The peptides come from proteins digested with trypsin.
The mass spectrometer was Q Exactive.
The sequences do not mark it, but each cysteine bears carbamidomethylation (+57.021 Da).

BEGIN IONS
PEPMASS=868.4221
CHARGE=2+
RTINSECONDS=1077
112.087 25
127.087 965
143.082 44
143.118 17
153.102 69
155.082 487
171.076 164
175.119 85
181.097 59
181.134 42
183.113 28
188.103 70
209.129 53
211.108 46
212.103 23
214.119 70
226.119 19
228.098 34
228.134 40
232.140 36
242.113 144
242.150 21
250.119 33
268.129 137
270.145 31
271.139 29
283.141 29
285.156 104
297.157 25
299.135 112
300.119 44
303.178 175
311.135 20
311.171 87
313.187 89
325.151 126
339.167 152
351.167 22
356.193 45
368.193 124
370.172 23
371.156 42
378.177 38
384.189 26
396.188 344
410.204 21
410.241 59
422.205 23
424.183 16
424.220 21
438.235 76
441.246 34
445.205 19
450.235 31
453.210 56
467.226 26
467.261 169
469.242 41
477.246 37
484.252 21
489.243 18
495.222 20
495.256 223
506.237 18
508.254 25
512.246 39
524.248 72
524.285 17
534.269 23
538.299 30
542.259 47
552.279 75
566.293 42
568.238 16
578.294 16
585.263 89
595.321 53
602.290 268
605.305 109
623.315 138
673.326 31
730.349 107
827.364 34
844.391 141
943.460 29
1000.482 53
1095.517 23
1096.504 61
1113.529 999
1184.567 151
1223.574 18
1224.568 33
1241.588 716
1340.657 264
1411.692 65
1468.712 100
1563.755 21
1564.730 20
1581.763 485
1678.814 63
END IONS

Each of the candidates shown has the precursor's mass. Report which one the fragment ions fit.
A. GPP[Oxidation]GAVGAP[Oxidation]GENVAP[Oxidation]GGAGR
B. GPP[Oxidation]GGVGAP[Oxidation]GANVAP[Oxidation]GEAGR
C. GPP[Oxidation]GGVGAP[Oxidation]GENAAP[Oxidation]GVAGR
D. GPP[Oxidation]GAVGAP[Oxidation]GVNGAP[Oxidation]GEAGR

D = GPP[Oxidation]GAVGAP[Oxidation]GVNGAP[Oxidation]GEAGR. b and y ions that find a matching peak: 20 for A, 13 for B, 10 for C and 25 for D.

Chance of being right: 90%
Assignments: 1113.529 y12, 127.087 a2, 1241.588 y14, 155.082 b2, 1581.763 y18, 396.188 b5, 602.290 y6, 1340.657 y15, 495.256 b6, 303.178 y3, 467.261 a6, 171.076 internal P[Oxidation]G, 339.167 internal PP[Oxidation]GA, 1184.567 y13, 242.113 internal P[Oxidation]GA, 844.391 y9, 623.315 b8, 268.129 b3, 325.151 b4, 368.193 a5, 299.135 internal GAP[Oxidation]G, 605.305 b8-H2O, 730.349 y8, 285.156 internal GAVG, 1468.712 y17, 585.263 y6-NH3, 175.119 y1, 438.235 internal PP[Oxidation]GAV, 552.279 b7, 214.119 internal VN, 1411.692 y16, 1678.814 y19, 1096.504 y12-NH3, 595.321 a8, 1000.482 y11, 211.108 internal PP[Oxidation], 143.082 internal P[Oxidation]G-CO, 300.119 internal P[Oxidation]GE, 371.156 internal AP[Oxidation]GE, 469.242 internal P[Oxidation]GAVGA, 228.134 internal GAV, 512.246 internal P[Oxidation]GVNGA, 378.177 b5-H2O, 477.246 b6-H2O, 232.140 y2, 827.364 y9-NH3, 1224.568 y14-NH3, 250.119 b3-H2O, 270.145 internal P[Oxidation]GV, 673.326 y7, 271.139 internal GVN, 943.460 y10, 183.113 internal PP[Oxidation]-CO, 384.189 internal P[Oxidation]GVN, 297.157 a4, 112.087 imm(R-NH3), 1095.517 y12-H2O, 534.269 b7-H2O, 1563.755 y18-H2O, 1564.730 y18-NH3, 1223.574 y14-H2O, 489.243 y5, 524.285 a7